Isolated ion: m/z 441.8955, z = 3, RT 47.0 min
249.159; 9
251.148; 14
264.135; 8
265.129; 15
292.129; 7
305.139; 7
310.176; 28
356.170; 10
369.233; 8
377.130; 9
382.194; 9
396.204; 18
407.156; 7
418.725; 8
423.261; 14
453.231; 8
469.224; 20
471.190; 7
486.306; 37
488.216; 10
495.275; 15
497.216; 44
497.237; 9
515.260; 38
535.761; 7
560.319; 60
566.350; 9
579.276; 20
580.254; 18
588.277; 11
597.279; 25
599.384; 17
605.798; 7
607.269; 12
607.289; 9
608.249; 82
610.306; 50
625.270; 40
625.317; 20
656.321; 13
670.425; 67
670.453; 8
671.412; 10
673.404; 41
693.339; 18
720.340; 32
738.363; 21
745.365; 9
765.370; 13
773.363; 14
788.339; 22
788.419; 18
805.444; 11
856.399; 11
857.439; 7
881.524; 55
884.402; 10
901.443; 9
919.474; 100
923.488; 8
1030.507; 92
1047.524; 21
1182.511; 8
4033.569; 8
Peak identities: 919.47: y7, 1030.51: y8-NH3, 560.32: y4, 497.22: int. DMLH, 673.40: y5, 515.26: y8-H2O^2, 310.18: y2, 597.28: y9-NH3^2, 1047.52: y8, 495.28: int. MLHI, 423.26: y3, 488.22: int. QDML, 884.40: b7-NH3, 382.19: int. MLH, 249.16: a2, 605.80: y9^2, 407.16: int. YQD
Possible identities: {"IYQDMLHIYK": "confident, 99%"}
Chemical formula: C62H94N14O16S
Monoisotopic mass: 1322.6693 Da
Precursor error: -3.5 ppm
Cleavages seen: 7 of 9
Order taken from the database: D4-M5, Y9-K10

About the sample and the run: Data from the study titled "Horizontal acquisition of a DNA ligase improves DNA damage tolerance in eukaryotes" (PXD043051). Biological source: Adineta vaga. Sample details: material: whole animal soluble protein extract. Peptides were produced with trypsin as the protease. The instrument used was timsTOF Pro.